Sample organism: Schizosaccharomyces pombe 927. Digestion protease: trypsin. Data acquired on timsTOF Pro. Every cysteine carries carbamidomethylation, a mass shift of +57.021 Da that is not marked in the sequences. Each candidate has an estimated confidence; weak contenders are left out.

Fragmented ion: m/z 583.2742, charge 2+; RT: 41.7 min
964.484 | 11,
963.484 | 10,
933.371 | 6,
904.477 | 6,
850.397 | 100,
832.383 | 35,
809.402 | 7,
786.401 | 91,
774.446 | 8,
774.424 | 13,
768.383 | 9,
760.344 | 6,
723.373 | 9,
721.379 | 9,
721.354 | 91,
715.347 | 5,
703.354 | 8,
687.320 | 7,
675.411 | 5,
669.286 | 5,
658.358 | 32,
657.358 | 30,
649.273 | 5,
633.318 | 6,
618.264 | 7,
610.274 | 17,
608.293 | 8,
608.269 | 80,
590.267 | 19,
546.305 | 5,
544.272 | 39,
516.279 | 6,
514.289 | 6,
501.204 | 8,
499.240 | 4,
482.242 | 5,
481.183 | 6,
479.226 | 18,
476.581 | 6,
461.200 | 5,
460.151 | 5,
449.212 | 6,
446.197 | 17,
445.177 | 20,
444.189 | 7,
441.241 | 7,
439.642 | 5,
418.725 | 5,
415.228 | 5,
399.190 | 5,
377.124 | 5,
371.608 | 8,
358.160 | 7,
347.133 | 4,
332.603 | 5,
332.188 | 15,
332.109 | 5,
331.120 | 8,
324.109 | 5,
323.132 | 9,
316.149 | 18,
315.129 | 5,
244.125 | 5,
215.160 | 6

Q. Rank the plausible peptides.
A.
  SDIEIEM(+15.99)AGGK	confident

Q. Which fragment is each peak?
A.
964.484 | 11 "y9+ isotope",
963.484 | 10 "y9+",
933.371 | 6 "?",
904.477 | 6 "?",
850.397 | 100 "y8+",
832.383 | 35 "y8-H2O+",
809.402 | 7 "?",
786.401 | 91 "y8-CH4SO+",
774.446 | 8 "?",
774.424 | 13 "?",
768.383 | 9 "?",
760.344 | 6 "?",
723.373 | 9 "?",
721.379 | 9 "?",
721.354 | 91 "y7+",
715.347 | 5 "?",
703.354 | 8 "y7-H2O+",
687.320 | 7 "b6+",
675.411 | 5 "?",
669.286 | 5 "?",
658.358 | 32 "?",
657.358 | 30 "y7-CH4SO+",
649.273 | 5 "?",
633.318 | 6 "?",
618.264 | 7 "?",
610.274 | 17 "?",
608.293 | 8 "?",
608.269 | 80 "y6+",
590.267 | 19 "y6-H2O+",
546.305 | 5 "?",
544.272 | 39 "y6-CH4SO+",
516.279 | 6 "?",
514.289 | 6 "?",
501.204 | 8 "?",
499.240 | 4 "?",
482.242 | 5 "y9++",
481.183 | 6 "?",
479.226 | 18 "y5+",
476.581 | 6 "?",
461.200 | 5 "?",
460.151 | 5 "?",
449.212 | 6 "?",
446.197 | 17 "?",
445.177 | 20 "?",
444.189 | 7 "?",
441.241 | 7 "?",
439.642 | 5 "?",
418.725 | 5 "?",
415.228 | 5 "y5-CH4SO+",
399.190 | 5 "?",
377.124 | 5 "?",
371.608 | 8 "?",
358.160 | 7 "internal DIE",
347.133 | 4 "?",
332.603 | 5 "?",
332.188 | 15 "y4+",
332.109 | 5 "?",
331.120 | 8 "?",
324.109 | 5 "?",
323.132 | 9 "?",
316.149 | 18 "b3+",
315.129 | 5 "?",
244.125 | 5 "y3-NH3+",
215.160 | 6 "?"

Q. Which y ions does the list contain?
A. y4, y5, y6, y7, y8 and y9.

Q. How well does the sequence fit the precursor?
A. theoretical_mz=583.2739; error=+0.5 ppm.